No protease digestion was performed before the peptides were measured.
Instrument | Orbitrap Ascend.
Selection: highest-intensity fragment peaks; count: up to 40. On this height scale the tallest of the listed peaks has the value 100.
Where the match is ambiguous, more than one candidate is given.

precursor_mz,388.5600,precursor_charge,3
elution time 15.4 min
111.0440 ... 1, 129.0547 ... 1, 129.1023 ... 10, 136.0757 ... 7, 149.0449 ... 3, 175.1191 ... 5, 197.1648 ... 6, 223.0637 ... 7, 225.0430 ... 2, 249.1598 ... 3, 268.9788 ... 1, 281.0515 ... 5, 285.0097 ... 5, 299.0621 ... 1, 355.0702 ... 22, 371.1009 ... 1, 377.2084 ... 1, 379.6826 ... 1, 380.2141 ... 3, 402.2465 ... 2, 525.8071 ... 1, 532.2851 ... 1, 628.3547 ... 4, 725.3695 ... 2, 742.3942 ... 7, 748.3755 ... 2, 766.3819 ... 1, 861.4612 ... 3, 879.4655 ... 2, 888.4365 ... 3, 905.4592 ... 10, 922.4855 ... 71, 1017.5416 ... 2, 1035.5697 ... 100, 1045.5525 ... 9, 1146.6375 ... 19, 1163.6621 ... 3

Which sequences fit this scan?
KIYNSRVQR
Match probability: 99%

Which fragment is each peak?
m/z 175.12: y1
m/z 402.25: y3
m/z 380.21: y6(2+)
m/z 922.49: y7
m/z 1035.57: y8
m/z 628.35: y5-NH3
m/z 742.39: y6-NH3
m/z 905.46: y7-NH3
m/z 1163.66: prec
m/z 136.08: Imm-Y

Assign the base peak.
m/z 1035.5697 = y8; the last 8 residues (IYNSRVQR), charge 1+.

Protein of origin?
Immediate early response gene 5 protein (IER5, Q5VY09), residues 17 to 25.

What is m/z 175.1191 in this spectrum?
The ion at m/z 175.1191 is y1, corresponding to the last residue (R), charge 1+.